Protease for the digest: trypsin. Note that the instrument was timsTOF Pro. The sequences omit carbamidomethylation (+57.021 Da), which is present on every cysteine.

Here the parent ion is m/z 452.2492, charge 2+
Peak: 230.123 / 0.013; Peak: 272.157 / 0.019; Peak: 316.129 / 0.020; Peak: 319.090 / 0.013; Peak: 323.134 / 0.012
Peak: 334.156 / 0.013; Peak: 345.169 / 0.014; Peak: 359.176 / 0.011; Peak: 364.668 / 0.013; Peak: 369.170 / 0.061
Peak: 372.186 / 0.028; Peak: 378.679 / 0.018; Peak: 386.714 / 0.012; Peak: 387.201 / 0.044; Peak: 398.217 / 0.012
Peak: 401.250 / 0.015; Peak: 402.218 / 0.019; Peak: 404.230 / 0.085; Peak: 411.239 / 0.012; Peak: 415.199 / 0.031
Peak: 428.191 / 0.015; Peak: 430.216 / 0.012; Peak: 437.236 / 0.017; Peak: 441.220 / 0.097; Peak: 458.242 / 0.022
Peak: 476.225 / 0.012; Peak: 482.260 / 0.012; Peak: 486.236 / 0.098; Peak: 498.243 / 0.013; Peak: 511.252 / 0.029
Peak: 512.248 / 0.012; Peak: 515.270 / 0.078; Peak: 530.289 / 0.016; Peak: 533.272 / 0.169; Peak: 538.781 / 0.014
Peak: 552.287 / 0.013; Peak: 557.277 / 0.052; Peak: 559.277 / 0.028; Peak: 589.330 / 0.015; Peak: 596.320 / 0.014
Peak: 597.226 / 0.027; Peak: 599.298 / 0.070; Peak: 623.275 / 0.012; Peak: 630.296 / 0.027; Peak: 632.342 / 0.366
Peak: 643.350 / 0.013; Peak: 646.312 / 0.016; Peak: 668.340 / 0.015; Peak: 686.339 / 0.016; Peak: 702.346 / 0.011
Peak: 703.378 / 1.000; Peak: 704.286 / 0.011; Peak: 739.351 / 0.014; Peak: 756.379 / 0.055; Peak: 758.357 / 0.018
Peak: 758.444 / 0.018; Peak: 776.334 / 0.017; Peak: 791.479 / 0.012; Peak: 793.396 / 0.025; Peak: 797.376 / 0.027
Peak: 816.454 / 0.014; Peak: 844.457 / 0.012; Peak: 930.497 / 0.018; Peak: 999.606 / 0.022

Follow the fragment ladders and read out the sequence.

Precursor neutral mass is 902.484 Da (m/z 452.2492, charge state 2+).

Beginning at water plus a proton (19.018), read the y ions from the C-terminus:
y(n) 404.230: +385.212 = a stretch that the mass alone does not identify
y(n) 533.272: +129.042 = E
y(n) 632.342: +99.070 = V
y(n) 703.378: +71.036 = A
y(n) 816.454: +113.076 = L/I
MH+ - last y ion: 87.04 = S

The steps fix SLAVE<385.212>, where a mass stands for residues that they leave open. Leu and Ile weigh the same, so both are written L.

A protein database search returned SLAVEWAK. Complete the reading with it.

WAK weighs 385.211, for the gap of 385.212.
The peptide's calculated mass is 902.486 Da.

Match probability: 99%
Identified fragments: 272.157 [b3], 316.129 [int EW], 387.201 [y3-NH3], 404.230 [y3], 415.199 [int VEW], 482.260 [b5-H2O], 486.236 [int AVEW], 515.270 [y4-H2O], 533.272 [y4], 632.342 [y5], 668.340 [b6-H2O], 703.378 [y6], 816.454 [y7]